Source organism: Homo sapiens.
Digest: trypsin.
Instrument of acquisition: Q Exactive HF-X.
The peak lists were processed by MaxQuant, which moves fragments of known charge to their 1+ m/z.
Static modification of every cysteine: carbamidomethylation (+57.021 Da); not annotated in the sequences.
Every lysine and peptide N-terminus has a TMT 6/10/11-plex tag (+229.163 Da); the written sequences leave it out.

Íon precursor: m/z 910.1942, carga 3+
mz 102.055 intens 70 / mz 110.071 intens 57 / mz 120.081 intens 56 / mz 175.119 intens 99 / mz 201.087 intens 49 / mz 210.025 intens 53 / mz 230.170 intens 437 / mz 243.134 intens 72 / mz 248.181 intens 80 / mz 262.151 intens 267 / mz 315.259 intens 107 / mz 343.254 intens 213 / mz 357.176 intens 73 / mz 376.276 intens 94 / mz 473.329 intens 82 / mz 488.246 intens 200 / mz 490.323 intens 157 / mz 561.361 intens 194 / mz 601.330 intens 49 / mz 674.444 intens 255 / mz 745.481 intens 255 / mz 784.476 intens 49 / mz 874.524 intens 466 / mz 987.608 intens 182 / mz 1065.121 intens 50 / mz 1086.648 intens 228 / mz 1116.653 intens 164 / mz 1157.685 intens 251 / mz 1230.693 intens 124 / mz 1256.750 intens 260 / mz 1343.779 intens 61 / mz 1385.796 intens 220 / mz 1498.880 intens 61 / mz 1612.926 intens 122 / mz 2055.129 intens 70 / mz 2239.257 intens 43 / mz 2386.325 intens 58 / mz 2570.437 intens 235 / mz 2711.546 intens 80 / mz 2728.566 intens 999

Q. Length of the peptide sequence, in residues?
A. Residue count: 21.

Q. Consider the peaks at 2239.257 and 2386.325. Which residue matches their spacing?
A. Gap: 147.068 | Match: phenylalanine (F) | Residue mass: 147.068

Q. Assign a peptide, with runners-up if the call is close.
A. LFALAELENIEVAGAKIPESR
Assignment confidence: secure

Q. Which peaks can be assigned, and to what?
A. [(102.055, "Imm-E"), (120.081, "Imm-F"), (175.119, "y1"), (201.087, "internal AE"), (230.170, "intact tag"), (243.134, "internal EL"), (262.151, "y2"), (315.259, "a1"), (343.254, "b1"), (357.176, "internal LEN"), (488.246, "y4"), (490.323, "b2"), (561.361, "b3"), (601.330, "y5"), (674.444, "b4"), (745.481, "b5"), (874.524, "b6"), (987.608, "b7"), (1086.648, "y8"), (1116.653, "b8"), (1157.685, "y9"), (1230.693, "b9"), (1256.750, "y10"), (1343.779, "b10"), (1385.796, "y11"), (1498.880, "y12"), (1612.926, "y13"), (2055.129, "y17"), (2239.257, "y19"), (2386.325, "y20"), (2728.566, "parent")]

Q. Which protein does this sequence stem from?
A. Serine/threonine-protein kinase MRCK gamma (CDC42BPG, Q6DT37), residues 1157 to 1177.